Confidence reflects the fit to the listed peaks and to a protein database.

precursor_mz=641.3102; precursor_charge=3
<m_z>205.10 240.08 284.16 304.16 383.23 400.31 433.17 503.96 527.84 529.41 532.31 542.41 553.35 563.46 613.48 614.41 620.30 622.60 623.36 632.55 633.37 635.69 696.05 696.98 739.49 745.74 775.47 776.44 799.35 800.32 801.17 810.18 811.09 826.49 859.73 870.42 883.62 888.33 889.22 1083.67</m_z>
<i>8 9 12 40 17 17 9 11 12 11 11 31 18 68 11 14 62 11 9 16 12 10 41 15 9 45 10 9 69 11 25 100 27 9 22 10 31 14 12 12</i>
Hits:
#1 M[Oxidation]GVEVFSVSTDSHFVHK (99%)
Modifications: oxidation on M1 | Calculated monoisotopic mass: 1920.9040 Da | Mass error: +2.5 ppm | Matched intensity: 41% | Backbone bonds with an ion: 8 of 16 | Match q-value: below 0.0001 | Precursor neutral mass: 1920.909 Da | Order taken from the database: M1-G2, S7-V8, S9-F14, H16-K17
Peak assignments:
y2+ 284.16
y3+ 383.23
y9++ 529.41
y11++ 622.60
y12++ 696.05
y13++ 745.74
y14++ 810.18
y15++ 859.73
b2+ 205.10
b3+ 304.16
b5+ 532.31
y11-H2O++ 613.48
b4+ or b8++ 433.17
b16++ or y16++ 888.33
parent-H2O+++ 635.69

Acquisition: Taxonomy: Cutibacterium granulosum DSM 20700. The digest was prepared with trypsin. Fragmentation: CID; instrument: Orbitrap Fusion Lumos. MS2 resolution: low (0.5 m/z tolerance).